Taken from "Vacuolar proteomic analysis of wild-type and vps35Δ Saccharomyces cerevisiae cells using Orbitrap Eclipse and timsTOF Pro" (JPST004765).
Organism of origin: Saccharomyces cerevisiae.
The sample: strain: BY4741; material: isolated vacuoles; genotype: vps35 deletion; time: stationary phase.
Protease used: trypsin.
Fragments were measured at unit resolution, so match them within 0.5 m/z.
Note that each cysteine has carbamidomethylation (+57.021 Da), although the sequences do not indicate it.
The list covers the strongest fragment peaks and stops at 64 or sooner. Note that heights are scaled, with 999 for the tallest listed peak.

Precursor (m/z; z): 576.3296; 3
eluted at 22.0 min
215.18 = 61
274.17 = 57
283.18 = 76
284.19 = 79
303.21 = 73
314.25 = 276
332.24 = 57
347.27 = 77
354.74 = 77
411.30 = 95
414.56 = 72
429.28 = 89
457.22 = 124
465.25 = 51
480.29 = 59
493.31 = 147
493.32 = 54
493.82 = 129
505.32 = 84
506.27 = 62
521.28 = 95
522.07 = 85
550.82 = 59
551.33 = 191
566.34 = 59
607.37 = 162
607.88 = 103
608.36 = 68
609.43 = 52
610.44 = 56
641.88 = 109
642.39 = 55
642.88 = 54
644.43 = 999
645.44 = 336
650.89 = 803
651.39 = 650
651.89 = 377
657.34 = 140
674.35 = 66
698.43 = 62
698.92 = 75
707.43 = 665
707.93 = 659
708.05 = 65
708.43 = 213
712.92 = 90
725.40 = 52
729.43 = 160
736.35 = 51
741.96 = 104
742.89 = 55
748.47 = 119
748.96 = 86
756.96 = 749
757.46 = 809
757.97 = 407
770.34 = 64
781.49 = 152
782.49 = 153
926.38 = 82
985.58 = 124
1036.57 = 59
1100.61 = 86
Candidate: TIVISLDGFHPSLISK (99%)
Modified residues: none
Mass error: +0.3 ppm
Explained intensity: 44%
Cleavages seen: 10 of 15
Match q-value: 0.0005
Observed mass: 1725.967 Da
Cleavage: one end was not made by the enzyme
Order not fixed by the main ion series: T1-I2, G8-F9, S12-L13, I14-K16
Peak identities: 215.18 b2 | 274.17 y5++ | 314.25 b3 | 347.27 y3 | 493.31 y9++ | 505.32 y14+++ | 550.82 y10++ | 607.37 y11++ | 641.88 y12-H2O++ | 644.43 y6 | 645.44 y6 13C | 650.89 y12++ | 698.43 y13-H2O++ | 707.43 y13++ | 756.96 y14++ | 781.49 y7 | 985.58 y9 | 1100.61 y10